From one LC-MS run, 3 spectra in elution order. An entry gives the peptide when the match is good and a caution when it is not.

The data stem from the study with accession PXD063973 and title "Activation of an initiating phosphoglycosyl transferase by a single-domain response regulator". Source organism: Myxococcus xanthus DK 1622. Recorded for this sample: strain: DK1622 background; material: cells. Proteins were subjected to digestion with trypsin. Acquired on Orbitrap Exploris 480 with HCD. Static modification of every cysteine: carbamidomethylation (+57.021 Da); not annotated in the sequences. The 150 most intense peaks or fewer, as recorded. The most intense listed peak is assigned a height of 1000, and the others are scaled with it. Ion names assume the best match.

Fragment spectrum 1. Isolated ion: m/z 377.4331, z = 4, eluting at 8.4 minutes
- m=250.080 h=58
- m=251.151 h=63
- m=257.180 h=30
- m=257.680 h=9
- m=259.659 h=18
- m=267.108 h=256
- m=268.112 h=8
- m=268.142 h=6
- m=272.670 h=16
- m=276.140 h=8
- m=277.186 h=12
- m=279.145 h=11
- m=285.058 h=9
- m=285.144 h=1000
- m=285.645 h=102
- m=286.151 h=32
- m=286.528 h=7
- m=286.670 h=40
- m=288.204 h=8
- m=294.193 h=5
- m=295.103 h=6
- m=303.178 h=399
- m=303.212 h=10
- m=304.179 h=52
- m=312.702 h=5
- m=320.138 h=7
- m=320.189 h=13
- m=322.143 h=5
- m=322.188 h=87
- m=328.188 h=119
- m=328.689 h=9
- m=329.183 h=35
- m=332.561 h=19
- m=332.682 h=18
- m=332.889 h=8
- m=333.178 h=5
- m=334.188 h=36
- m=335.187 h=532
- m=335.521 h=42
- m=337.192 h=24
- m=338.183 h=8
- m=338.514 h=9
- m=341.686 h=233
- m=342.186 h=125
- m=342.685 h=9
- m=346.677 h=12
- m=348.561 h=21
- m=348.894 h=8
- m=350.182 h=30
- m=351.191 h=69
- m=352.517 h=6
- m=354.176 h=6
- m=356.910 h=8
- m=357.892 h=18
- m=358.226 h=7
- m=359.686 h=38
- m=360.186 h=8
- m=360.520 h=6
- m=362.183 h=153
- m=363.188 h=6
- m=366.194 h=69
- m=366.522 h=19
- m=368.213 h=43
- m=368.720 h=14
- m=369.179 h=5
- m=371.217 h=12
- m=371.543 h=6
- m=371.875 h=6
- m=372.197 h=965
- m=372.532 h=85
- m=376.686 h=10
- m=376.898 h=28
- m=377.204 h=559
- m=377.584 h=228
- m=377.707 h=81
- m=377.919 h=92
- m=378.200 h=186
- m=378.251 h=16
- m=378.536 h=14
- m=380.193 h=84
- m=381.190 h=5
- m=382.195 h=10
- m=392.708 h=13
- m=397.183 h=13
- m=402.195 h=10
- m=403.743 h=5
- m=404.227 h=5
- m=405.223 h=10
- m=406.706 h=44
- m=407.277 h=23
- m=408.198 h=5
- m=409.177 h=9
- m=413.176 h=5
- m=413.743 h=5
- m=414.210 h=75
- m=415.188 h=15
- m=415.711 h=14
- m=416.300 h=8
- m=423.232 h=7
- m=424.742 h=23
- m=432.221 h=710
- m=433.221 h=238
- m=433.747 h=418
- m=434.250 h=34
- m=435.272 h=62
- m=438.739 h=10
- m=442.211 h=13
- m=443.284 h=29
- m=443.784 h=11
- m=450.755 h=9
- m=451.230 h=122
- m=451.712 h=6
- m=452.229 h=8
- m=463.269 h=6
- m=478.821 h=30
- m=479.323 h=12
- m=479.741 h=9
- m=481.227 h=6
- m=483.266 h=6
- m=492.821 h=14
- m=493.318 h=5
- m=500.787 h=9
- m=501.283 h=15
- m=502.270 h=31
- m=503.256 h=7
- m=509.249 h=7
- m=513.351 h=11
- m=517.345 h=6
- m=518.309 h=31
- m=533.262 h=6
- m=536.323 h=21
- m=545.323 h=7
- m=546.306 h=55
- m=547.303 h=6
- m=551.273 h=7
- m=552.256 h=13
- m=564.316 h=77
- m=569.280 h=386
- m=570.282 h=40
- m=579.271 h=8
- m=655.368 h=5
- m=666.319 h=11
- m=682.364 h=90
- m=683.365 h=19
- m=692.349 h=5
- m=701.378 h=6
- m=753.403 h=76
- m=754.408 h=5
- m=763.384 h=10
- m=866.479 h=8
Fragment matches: internal IH (251.151) | y5-H2O^2 (276.140) | y5^2 (285.144) | y5^2 isotope (285.645) | y3-NH3 (286.151) | y3 (303.178) | y3 isotope (304.179) | y6-H2O^2 (332.682) | y6^2 (341.686) | y6^2 isotope (342.186) | y6^2 2nd isotope (342.685) | y7-NH3^2 (406.706) | y4-H2O (414.210) | y4 (432.221) | y4 isotope (433.221) | y8^2 (479.741) | y5-H2O (551.273) | y5-NH3 (552.256) | y5 (569.280) | y5 isotope (570.282) | y6 (682.364) | y6 isotope (683.365)
Best candidate: DGEFVEFIHEGAR selected as M+1
Posterior probability: 0.80
Looks chimeric with: EHIAIHEAGR [z=3] - b2 (267.108) | b3 (380.193) | b4 (451.230) | b5 (564.316) | b6 (701.378) | y7 (753.403)

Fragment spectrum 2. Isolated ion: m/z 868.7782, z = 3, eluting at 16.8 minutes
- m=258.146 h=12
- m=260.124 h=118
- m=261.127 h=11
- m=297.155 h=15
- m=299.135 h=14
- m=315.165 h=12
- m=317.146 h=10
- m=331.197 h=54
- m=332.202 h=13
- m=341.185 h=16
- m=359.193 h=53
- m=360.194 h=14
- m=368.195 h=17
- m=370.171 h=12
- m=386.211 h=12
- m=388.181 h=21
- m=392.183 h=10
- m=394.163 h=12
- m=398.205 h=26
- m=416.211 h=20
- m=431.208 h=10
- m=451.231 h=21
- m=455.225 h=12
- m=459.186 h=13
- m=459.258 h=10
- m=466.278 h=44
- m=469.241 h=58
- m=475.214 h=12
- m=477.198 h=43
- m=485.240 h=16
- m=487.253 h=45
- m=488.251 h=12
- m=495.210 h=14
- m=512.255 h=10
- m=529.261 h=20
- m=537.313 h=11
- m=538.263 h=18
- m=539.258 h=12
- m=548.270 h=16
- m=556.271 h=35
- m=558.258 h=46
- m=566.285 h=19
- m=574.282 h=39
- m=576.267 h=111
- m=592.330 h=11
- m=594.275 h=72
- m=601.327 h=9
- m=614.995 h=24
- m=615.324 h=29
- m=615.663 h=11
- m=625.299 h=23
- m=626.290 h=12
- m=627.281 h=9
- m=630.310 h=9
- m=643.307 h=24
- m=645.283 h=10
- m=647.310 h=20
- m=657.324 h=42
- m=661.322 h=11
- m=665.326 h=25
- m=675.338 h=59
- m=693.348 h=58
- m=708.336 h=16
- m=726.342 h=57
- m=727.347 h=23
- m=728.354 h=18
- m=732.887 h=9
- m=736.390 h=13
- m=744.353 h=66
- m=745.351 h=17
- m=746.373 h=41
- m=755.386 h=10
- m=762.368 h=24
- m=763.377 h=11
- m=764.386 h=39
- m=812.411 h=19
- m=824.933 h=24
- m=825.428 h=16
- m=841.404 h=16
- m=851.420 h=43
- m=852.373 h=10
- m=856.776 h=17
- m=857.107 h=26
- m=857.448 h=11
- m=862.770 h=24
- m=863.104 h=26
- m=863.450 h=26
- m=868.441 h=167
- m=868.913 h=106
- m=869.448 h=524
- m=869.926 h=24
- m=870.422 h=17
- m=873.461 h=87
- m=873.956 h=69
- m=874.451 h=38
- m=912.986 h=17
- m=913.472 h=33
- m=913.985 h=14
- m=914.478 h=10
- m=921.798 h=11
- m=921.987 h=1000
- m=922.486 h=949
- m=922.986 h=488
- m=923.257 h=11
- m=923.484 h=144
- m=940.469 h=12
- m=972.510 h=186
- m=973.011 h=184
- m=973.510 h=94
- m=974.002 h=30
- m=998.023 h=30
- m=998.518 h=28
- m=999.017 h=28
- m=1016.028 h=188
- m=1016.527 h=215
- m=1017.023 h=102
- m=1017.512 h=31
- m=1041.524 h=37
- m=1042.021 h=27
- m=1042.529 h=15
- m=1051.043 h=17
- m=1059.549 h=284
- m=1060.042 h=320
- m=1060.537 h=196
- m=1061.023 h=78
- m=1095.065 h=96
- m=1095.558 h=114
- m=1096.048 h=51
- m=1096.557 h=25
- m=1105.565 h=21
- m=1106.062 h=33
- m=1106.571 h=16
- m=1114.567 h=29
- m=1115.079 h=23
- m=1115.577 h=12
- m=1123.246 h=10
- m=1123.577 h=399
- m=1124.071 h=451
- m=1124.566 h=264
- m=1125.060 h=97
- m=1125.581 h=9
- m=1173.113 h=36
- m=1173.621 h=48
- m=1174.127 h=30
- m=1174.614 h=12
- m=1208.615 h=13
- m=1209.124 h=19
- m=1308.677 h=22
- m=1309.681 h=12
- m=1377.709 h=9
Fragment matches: internal SAV (258.146) | b3 (260.124) | b3 isotope (261.127) | internal SAVG (315.165) | a4 (331.197) | a4 isotope (332.202) | b4-H2O (341.185) | b4 (359.193) | b4 isotope (360.194) | b5-H2O (398.205) | b5 (416.211) | a6 (459.258) | y4 (466.278) | b6-H2O (469.241) | b6 (487.253) | y11-H2O^2 (512.255) | y5 (537.313) | y12-NH3^2 (548.270) | b7-H2O (556.271) | b7 (574.282) | b8-H2O (643.307) | b8 (661.322) | y15^2 (732.887) | b9-H2O (744.353) | b9-H2O isotope (745.351) | y7 (755.386) | b9 (762.368) | b9 isotope (763.377) | y8 (812.411) | y17^2 (824.933) | y17^2 isotope (825.428) | b10-H2O (841.404) | parent-H2O^3 (862.770) | parent-H2O^3 isotope (863.104) | y18^2 (873.461) | y18^2 isotope (873.956) | y18^2 2nd isotope (874.451) | y19-H2O^2 (912.986) | y19-NH3^2 (913.472) | y19^2 (921.987) | y19^2 isotope (922.486) | y19^2 2nd isotope (922.986) | y19^2 3rd isotope (923.484) | y10 (940.469) | y20^2 (972.510) | y20^2 isotope (973.011) | y20^2 2nd isotope (973.510) | y21^2 (1016.028) | y21^2 isotope (1016.527) | y21^2 2nd isotope (1017.023) | y11 (1041.524) | y11 isotope (1042.529) | y22-NH3^2 (1051.043) | y22^2 (1059.549) | y22^2 isotope (1060.042) | y22^2 2nd isotope (1060.537) | b24-H2O^2 (1061.023) | y23^2 (1095.065) | y23^2 isotope (1095.558) | y24-H2O^2 (1114.567) | y24^2 (1123.577) | y24^2 isotope (1124.071) | y24^2 2nd isotope (1124.566) | y24^2 3rd isotope (1125.060) | y25^2 (1173.113) | y25^2 isotope (1173.621) | y25^2 2nd isotope (1174.127) | y26^2 (1208.615) | y26^2 isotope (1209.124) | y14 (1308.677) | y14 isotope (1309.681)
Best candidate: TSAVGASSTPPPSRPVATGAGSMAPPPR
Posterior probability: 0.99

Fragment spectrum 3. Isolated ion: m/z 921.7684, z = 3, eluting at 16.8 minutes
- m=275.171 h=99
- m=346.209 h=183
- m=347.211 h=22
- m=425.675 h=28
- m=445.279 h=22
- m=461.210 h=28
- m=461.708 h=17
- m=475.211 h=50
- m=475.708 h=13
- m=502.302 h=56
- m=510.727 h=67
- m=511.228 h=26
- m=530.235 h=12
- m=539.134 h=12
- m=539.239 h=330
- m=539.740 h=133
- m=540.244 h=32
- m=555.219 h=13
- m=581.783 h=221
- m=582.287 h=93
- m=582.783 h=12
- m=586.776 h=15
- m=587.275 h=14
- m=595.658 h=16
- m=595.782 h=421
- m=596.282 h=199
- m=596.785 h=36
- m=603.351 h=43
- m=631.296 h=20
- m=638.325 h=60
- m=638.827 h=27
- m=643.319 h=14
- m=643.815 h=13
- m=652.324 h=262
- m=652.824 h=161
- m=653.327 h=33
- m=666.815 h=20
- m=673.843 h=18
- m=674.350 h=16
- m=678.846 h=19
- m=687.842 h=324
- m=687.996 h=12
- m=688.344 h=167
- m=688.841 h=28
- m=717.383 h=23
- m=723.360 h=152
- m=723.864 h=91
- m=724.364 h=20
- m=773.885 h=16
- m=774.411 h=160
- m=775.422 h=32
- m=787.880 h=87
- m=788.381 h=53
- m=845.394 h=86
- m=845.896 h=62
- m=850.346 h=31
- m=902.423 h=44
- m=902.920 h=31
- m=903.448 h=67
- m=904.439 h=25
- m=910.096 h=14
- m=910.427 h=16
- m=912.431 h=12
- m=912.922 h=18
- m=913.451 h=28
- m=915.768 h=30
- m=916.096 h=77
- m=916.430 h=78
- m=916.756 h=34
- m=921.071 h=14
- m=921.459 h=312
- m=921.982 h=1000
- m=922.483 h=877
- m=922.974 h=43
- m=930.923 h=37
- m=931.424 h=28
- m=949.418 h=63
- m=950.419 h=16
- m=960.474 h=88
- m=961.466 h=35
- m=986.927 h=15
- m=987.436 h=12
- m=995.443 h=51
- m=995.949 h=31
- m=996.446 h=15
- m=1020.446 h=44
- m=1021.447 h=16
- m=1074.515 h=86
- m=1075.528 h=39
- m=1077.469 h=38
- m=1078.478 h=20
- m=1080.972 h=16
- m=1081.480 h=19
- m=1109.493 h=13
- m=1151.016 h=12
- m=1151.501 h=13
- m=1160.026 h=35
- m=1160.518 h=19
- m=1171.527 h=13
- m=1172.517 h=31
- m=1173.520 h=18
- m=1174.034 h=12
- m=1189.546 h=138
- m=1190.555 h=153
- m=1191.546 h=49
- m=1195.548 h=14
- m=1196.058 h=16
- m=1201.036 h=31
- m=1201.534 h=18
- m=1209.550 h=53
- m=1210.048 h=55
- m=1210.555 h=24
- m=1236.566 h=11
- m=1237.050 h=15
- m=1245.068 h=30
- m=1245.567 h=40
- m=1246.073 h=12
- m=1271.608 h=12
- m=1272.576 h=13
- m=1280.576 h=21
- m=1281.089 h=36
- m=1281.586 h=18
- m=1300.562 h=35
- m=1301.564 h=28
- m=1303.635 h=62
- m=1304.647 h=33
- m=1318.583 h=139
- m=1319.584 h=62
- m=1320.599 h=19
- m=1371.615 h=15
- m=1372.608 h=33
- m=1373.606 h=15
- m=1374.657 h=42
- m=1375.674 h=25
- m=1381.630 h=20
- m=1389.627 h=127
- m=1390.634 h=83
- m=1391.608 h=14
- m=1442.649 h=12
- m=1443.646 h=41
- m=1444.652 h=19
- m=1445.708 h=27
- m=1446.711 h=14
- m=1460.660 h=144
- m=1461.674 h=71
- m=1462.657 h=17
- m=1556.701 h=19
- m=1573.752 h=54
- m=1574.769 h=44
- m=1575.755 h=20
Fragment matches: y3 (275.171) | y4 (346.209) | y4 isotope (347.211) | b9^2 (425.675) | y5 (445.279) | b10^2 (475.211) | b10^2 isotope (475.708) | y6 (502.302) | b11^2 (510.727) | b11^2 isotope (511.228) | b12-H2O^2 (530.235) | b12^2 (539.239) | b12^2 isotope (539.740) | b12^2 2nd isotope (540.244) | b6 (555.219) | b13-H2O^2 (586.776) | b13-H2O^2 isotope (587.275) | b13^2 (595.782) | b13^2 isotope (596.282) | b13^2 2nd isotope (596.785) | y7 (603.351) | b14-H2O^2 (643.319) | b14^2 (652.324) | b14^2 isotope (652.824) | b14^2 2nd isotope (653.327) | b15-H2O^2 (678.846) | b15^2 (687.842) | b15^2 isotope (688.344) | b15^2 2nd isotope (688.841) | y8 (717.383) | b16^2 (723.360) | b16^2 isotope (723.864) | b16^2 2nd isotope (724.364) | y9 (774.411) | b17^2 (787.880) | b17^2 isotope (788.381) | b18^2 (845.394) | b18^2 isotope (845.896) | b9 (850.346) | b19^2 (902.423) | b19^2 isotope (902.920) | y10 (903.448) | parent-H2O^3 (915.768) | parent-NH3^3 (916.096) | parent-NH3^3 isotope (916.430) | parent-NH3^3 2nd isotope (916.756) | b20^2 (930.923) | b20^2 isotope (931.424) | b10 (949.418) | b10 isotope (950.419) | y11 (960.474) | b21-NH3^2 (986.927) | b21-NH3^2 isotope (987.436) | b21^2 (995.443) | b21^2 isotope (995.949) | b21^2 2nd isotope (996.446) | b11 (1020.446) | b11 isotope (1021.447) | y12 (1074.515) | b12 (1077.469) | b12 isotope (1078.478) | b23^2 (1080.972) | b23^2 isotope (1081.480) | b25-H2O^2 (1151.016) | b25-NH3^2 (1151.501) | b25^2 (1160.026) | b25^2 isotope (1160.518) | y13-H2O (1171.527) | y13-NH3 (1172.517) | y13-NH3 isotope (1173.520) | y13 (1189.546) | b13 (1190.555) | b26-NH3^2 (1201.036) | b26-NH3^2 isotope (1201.534) | b26^2 (1209.550) | b26^2 isotope (1210.048) | b26^2 2nd isotope (1210.555) | b27-NH3^2 (1236.566) | b27^2 (1245.068) | b27^2 isotope (1245.567) | b27^2 2nd isotope (1246.073) | b28^2 (1280.576) | y14-H2O (1300.562) | y14-H2O isotope (1301.564) | b14 (1303.635) | b14 isotope (1304.647) | y14 (1318.583) | y14 isotope (1319.584) | y15-H2O (1371.615) | y15-NH3 (1372.608) | y15-NH3 isotope (1373.606) | b15 (1374.657) | y15 (1389.627) | y15 isotope (1390.634) | y16-H2O (1442.649) | y16-NH3 (1443.646) | y16-NH3 isotope (1444.652) | b16 (1445.708) | b16 isotope (1446.711) | y16 (1460.660) | y16 isotope (1461.674) | y17-NH3 (1556.701) | y17 (1573.752)
Best candidate: GSGTDHGTHVAGIIAAEDNGEGNTGVAAGK
Posterior probability: 0.99